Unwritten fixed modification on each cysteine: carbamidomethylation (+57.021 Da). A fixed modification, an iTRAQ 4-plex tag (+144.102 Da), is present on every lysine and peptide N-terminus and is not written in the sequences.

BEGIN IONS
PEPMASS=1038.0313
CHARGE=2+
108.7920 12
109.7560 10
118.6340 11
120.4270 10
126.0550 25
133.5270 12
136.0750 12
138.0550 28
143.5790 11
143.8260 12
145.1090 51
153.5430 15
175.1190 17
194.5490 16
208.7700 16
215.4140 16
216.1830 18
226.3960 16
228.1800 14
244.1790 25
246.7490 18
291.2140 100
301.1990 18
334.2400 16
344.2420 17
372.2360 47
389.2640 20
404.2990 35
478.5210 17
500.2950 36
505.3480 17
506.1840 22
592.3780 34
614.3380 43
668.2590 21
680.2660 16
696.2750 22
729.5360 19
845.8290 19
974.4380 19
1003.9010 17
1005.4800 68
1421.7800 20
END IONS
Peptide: VGAQNFEDVSYESTLK
Conf.: almost certain
Molecular formula: C86[13C]6H143N21[15N]2O31 | Error: +0.9 ppm | Bond coverage: 10 of 15 | Species: Mus musculus | Precursor neutral mass: 2074.048 Da
What each peak is:
immonium Y	136.0750
whole tag	145.1090
a1+	216.1830
b1+	244.1790
y1+	291.2140
b2+	301.1990
a3+	344.2420
b3+	372.2360
y2+	404.2990
b4+	500.2950
y3+	505.3480
y4+	592.3780
b5+	614.3380
b8+	1005.4800

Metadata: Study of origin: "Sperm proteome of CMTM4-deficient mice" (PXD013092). Organism(s): Mus musculus. Pooled sperm proteins reduced with DTT, alkylated with iodoacetamide, trypsin digested overnight, iTRAQ labelled; analysed on a Q Exactive. The sample: material: sperm; itraq mix: Cmtm4 knockout and wild type. The proteins had been digested by trypsin. Data acquired on Q Exactive.